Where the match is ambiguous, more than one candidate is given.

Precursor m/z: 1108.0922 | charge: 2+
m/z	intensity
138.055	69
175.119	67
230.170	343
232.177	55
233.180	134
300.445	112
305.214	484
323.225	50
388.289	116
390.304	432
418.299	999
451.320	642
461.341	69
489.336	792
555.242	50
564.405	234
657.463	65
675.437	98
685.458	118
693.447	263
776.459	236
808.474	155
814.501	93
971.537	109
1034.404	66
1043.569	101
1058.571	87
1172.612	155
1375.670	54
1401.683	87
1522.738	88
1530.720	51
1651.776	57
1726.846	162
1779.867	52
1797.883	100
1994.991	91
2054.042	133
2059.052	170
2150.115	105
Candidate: [+304.2071]-IAPVENDNSYDELK[+304.2071]
Assignment confidence: 99%
Also possible: n/a
Modified residues: a TMTpro tag on the N-terminus and a TMTpro tag on K14; Chemical formula: C85[13C]14H157N19[15N]4O33; Calculated mass: 2214.1665 Da; Mass error: +1.5 ppm; Bond coverage: 11 of 13; From protein: Proteasome activator complex subunit 4 (PSME4, Q14997); Neutral mass: 2214.170 Da; Order taken from the database: P3-V4, N6-D7
Explained peaks: 305.214 cleaved tag; 390.304 a1; 418.299 b1; 451.320 y1; 461.341 a2; 489.336 b2; 555.242 internal PVEND; 564.405 y2; 657.463 a4; 675.437 y3-H2O; 685.458 b4; 693.447 y3; 808.474 y4; 814.501 b5; 971.537 y5; 1043.569 b7; 1058.571 y6; 1172.612 y7; 1401.683 y9; 1522.738 b11; 1530.720 y10; 1651.776 b12; 1726.846 y12; 1779.867 y13-H2O; 1797.883 y13

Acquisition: The sample comes from Homo sapiens. Proteins were digested with trypsin. Instrument = Q Exactive HF-X. Fragment m/z values are singly charged equivalents where a charge could be assigned, and as recorded otherwise.